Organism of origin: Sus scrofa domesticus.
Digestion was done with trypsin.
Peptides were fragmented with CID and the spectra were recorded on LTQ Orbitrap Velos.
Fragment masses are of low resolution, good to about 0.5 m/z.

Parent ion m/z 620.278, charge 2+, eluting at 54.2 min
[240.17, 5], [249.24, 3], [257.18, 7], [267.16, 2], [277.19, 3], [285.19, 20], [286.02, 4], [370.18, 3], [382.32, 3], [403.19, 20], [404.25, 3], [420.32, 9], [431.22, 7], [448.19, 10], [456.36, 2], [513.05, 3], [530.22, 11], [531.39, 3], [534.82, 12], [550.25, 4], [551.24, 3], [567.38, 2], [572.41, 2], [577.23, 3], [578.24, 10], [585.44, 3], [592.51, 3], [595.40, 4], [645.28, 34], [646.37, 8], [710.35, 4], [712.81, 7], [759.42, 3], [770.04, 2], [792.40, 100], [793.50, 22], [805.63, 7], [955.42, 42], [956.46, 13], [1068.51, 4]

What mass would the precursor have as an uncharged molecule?
The value is 1238.541 Da, the product of (m/z − 1.00728) and 2.

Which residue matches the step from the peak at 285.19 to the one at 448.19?
Gap: 163.00 | Match: tyrosine (Y) | Residue mass: 163.06

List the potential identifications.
{"GNLYFDC(+57.02)TLH": 0.99}

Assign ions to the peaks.
370.18 (y3); 530.22 (y4); 645.28 (y5); 792.40 (y6); 955.42 (y7); 1068.51 (y8); 534.82 (y8²⁺); 285.19 (b3); 448.19 (b4); 595.40 (b5); 710.35 (b6); 267.16 (b3-H2O); 431.22 (b4-NH3); 577.23 (b5-H2O); 578.24 (b5-NH3); 257.18 (a3); 420.32 (a4); 567.38 (a5); 531.39 (y4 iso1); 646.37 (y5 iso1); 793.50 (y6 iso1); 956.46 (y7 iso1)